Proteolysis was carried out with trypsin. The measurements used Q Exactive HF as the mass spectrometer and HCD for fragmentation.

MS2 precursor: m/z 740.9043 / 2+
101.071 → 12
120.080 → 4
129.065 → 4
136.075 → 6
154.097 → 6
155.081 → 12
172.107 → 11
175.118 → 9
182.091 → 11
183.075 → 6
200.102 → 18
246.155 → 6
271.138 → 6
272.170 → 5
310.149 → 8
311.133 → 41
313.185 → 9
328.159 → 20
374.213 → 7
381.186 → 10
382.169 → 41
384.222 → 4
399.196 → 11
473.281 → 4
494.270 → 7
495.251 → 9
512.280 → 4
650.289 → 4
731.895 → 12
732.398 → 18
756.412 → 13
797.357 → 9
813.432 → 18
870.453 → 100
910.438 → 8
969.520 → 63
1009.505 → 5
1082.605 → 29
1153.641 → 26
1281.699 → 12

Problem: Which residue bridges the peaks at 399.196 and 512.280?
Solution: The peaks are 113.084 apart, matching leucine or isoleucine (L/I) with residue mass 113.084.

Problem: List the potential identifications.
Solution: QAQALVGGPWVQAR - very strong, 99%

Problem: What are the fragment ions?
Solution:
mz,ion
101.071,a1
155.081,int(GP)
172.107,a2
175.118,y1
182.091,b2-H2O
183.075,b2-NH3
200.102,b2
246.155,y2
271.138,int(AQA)
310.149,b3-H2O
311.133,b3-NH3
313.185,int(QAL)
328.159,b3
374.213,y3
381.186,b4-H2O
382.169,b4-NH3
384.222,int(AQAL)
399.196,b4
473.281,y4
494.270,b5-H2O
495.251,b5-NH3
512.280,b5
731.895,parent-H2O²⁺
732.398,parent-H2O²⁺ M+1
756.412,y6
813.432,y7
870.453,y8
969.520,y9
1082.605,y10
1153.641,y11
1281.699,y12